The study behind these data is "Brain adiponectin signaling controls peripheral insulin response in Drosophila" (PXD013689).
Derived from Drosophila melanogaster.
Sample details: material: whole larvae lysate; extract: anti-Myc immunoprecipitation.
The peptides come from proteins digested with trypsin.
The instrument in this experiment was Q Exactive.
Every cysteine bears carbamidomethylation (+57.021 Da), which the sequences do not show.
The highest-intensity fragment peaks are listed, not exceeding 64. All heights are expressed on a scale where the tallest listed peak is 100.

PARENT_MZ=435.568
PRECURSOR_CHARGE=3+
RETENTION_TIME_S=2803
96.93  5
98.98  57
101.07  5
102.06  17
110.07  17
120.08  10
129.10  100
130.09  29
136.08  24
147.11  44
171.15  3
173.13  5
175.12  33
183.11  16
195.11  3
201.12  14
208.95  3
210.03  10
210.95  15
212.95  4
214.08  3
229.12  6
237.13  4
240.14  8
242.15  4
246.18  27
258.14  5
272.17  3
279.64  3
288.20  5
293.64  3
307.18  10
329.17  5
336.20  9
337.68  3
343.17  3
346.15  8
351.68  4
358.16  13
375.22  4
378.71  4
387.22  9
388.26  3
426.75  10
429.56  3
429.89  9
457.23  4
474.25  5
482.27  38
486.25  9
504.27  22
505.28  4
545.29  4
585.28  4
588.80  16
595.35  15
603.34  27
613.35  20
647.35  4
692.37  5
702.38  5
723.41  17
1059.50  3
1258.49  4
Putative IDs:
1. KCGKEVVEEVK (confidence 99%)
Bond coverage: 8 of 10 | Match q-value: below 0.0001 | Protein match: Protein smoothened (smo, P91682) | Measured neutral mass: 1303.682 Da
Fragment matches: y1+ at 147.11, y2+ at 246.18, y3+ at 375.22, y4+ at 504.27, y5+ at 603.34, y10++ at 588.80, b3+ at 346.15, b4+ at 474.25, b6++ at 351.68, y1-H2O+ at 129.10, y1-NH3+ at 130.09, y4-H2O+ at 486.25, b4-NH3++ at 229.12, b5-H2O+ at 585.28, b5-NH3++ at 293.64, b6-NH3++ at 343.17, precursor-H2O+++ at 429.56, precursor-NH3+++ at 429.89, int. VEE at 358.16, int. EVVE at 457.23, imm. E at 102.06